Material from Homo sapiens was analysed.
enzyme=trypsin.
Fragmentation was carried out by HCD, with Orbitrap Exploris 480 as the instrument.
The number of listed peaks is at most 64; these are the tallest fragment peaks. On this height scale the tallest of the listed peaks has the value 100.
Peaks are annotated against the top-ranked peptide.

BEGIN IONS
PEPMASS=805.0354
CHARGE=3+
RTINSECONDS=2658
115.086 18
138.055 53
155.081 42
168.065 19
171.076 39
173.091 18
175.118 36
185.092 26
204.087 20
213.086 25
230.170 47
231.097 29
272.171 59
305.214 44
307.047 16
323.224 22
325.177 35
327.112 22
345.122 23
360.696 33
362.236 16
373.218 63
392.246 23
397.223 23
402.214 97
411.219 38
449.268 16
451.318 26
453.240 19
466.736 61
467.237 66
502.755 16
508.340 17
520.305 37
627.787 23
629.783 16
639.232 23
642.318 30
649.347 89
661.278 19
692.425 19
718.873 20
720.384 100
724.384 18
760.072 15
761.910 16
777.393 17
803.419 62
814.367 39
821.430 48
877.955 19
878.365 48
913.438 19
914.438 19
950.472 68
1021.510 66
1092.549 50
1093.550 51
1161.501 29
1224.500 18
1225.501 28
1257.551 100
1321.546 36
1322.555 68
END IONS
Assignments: 175.12 is y1, 272.17 is y2, 373.22 is y3, 878.37 is y8, 1224.50 is y11, 1321.55 is y12, 661.28 is y12++, 392.25 is b1, 520.31 is b2, 649.35 is b3, 720.38 is b4, 821.43 is b5, 950.47 is b6, 1021.51 is b7, 1092.55 is b8, 642.32 is y6-CH4SO, 814.37 is y8-CH4SO, 913.44 is y9-CH4SO, 1257.55 is y12-CH4SO, 803.42 is b5-H2O, 327.11 is int PSC(cam)-H2O, 345.12 is int PSC(cam), 305.21 is intact tag, 914.44 is y9-CH4SO M+1, 1093.55 is b8 M+1
Match: (tmtpro)-SQEATEAAPSC(cam)VGDM(ox)ADTPR
Estimated probability: 0.99
PTMs: a TMTpro tag on the N-terminus, carbamidomethylation on C11 and oxidation on M15
Calculated monoisotopic mass: 2412.0858 Da
Protein match: Septin-9 (SEPTIN9, Q9UHD8)
Protein positions: 238-257
Protein's organism: Homo sapiens
Observed mass: 2412.084 Da